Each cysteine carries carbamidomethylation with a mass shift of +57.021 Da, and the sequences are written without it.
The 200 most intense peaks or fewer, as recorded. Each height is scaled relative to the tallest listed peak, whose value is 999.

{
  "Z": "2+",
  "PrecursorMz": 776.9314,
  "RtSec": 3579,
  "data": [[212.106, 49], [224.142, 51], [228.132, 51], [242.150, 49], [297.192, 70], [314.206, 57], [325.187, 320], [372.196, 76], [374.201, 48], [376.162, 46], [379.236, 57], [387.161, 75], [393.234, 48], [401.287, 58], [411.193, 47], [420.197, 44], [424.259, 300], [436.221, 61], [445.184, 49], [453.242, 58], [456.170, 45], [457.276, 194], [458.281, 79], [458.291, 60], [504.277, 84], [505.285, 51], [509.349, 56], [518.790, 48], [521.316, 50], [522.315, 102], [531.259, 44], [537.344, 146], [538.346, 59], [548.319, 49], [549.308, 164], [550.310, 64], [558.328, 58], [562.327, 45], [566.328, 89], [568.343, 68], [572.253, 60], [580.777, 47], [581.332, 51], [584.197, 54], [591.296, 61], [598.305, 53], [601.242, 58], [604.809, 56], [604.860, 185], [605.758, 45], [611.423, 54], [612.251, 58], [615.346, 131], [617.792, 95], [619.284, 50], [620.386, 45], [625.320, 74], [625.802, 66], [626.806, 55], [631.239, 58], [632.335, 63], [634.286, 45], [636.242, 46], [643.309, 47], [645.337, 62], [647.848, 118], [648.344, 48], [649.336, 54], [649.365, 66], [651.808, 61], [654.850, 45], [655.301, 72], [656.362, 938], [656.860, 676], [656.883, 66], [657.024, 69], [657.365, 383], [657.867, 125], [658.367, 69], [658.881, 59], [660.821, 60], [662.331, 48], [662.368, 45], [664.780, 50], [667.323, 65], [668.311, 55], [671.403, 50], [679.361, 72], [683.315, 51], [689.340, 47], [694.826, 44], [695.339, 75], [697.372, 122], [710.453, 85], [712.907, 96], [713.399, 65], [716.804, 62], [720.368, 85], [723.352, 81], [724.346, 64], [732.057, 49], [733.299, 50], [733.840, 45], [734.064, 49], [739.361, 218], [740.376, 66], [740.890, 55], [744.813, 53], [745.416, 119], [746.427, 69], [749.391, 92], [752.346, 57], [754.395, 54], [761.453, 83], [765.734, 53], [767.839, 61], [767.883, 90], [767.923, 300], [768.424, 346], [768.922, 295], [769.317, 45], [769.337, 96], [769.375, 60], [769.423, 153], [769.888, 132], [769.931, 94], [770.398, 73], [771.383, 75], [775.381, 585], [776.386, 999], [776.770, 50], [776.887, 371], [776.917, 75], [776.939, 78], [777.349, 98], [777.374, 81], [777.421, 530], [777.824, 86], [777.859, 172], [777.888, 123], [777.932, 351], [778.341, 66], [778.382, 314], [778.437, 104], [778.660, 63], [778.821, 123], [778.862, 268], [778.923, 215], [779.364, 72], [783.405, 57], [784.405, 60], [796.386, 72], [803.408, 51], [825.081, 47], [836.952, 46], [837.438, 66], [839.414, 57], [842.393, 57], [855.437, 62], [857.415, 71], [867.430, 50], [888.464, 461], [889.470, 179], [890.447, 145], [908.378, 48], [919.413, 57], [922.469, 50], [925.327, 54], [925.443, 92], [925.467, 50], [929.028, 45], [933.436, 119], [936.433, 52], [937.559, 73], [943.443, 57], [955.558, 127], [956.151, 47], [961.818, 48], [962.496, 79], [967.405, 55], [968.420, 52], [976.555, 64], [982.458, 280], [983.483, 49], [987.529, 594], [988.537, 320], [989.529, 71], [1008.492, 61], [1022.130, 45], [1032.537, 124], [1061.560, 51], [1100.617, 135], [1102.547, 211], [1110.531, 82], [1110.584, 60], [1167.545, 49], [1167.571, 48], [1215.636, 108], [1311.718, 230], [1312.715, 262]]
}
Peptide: QLPNIVICGTPGVGK, 99%
Molecular formula: C68H117N19O20S; Cleavages seen: 8 of 14; Stretches of unproven order: P3-N4, I7-C8, P11-K15
Ion assignments: 457.276: y5+, 558.328: y6+, 615.346: y7+, 888.464: y9+, 987.529: y10+, 1100.617: y11+, 1311.718: y13+, 656.362: y13++, 712.907: y14++, 242.150: b2+, 453.242: b4+, 566.328: b5+, 647.848: y13-NH3++, 224.142: b2-H2O+, 436.221: b4-NH3+, 548.319: b5-H2O+, 549.308: b5-NH3+, 761.453: b7-NH3+, 767.923: precursor-H2O++, 768.424: precursor-NH3++, 325.187: internal LPN, 424.259: internal PNIV, 537.344: internal PNIVI, 697.372: internal PNIVIC, 458.281: y5+ M+1, 538.346: internal PNIVI M+1, 550.310: b5-NH3+ M+1, 648.344: y13-NH3++ M+1, 656.860: y13++ M+1, 657.365: y13++ M+2, 657.867: y13++ M+3, 768.922: precursor-NH3++ M+1, 889.470: y9+ M+1, 988.537: y10+ M+1, 1312.715: y13+ M+1

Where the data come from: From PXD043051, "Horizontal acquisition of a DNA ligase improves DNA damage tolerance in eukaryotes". Origin (species): Adineta vaga. Cleavage enzyme: trypsin. Instrument | timsTOF Pro.